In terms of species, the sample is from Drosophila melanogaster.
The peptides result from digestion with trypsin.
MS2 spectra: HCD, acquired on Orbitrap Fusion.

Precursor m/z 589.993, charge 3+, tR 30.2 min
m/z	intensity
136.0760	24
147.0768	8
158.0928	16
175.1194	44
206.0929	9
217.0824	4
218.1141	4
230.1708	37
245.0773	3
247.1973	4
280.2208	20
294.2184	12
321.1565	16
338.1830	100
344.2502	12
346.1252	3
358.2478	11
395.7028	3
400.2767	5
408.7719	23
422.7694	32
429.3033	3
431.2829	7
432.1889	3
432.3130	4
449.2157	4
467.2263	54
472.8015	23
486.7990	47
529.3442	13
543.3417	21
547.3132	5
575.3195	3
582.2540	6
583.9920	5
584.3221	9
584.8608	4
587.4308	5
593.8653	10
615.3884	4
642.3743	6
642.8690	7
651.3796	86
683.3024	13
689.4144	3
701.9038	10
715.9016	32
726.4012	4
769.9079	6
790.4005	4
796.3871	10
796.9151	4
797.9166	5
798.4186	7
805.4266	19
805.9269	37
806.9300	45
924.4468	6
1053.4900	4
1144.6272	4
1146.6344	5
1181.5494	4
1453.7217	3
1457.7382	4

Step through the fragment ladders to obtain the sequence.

With m/z 589.993 and charge 3+, the precursor has a neutral mass of 1766.957 Da.

y series, C-terminal residue first, counted from water plus a proton (19.018):
y1 175.1194: +156.1016 = R
y2 338.1830: +163.0636 = Y
y3 467.2263: +129.0433 = E
y4 582.2540: +115.0277 = D
y5 683.3024: +101.0484 = T
y6 796.3871: +113.0847 = L/I
y7 924.4468: +128.0597 = Q
y8 1053.4900: +129.0432 = E
y9 1181.5494: +128.0594 = Q
From the last y ion to the intact peptide (MH+): 586.42 = K(+229.16) with the terminal +229.16

Matched to [TMT6plex]-K[TMT6plex]QEQLTDEYR, 1766.957 Da calc. These steps cannot tell L from I.

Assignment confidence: almost certain
Annotation:
ion	m/z
y1	175.1194
y2	338.1830
y3	467.2263
y4	582.2540
y5	683.3024
y6	796.3871
y7	924.4468
y8	1053.4900
y9	1181.5494
b1	587.4308
b1²⁺	294.2184
b2²⁺	358.2478
b3²⁺	422.7694
b4²⁺	486.7990
b5²⁺	543.3417
b6²⁺	593.8653
b7²⁺	651.3796
b8²⁺	715.9016
y1-NH3	158.0928
y2-NH3	321.1565
y3-H2O	449.2157
b6-H2O²⁺	584.8608
b7-H2O²⁺	642.3743
b7-NH3²⁺	642.8690
parent-H2O³⁺	583.9920
parent-NH3³⁺	584.3221
int(TD)	217.0824
int(DE)	245.0773
int(TDE)	346.1252
Imm-Y	136.0760
intact tag	230.1708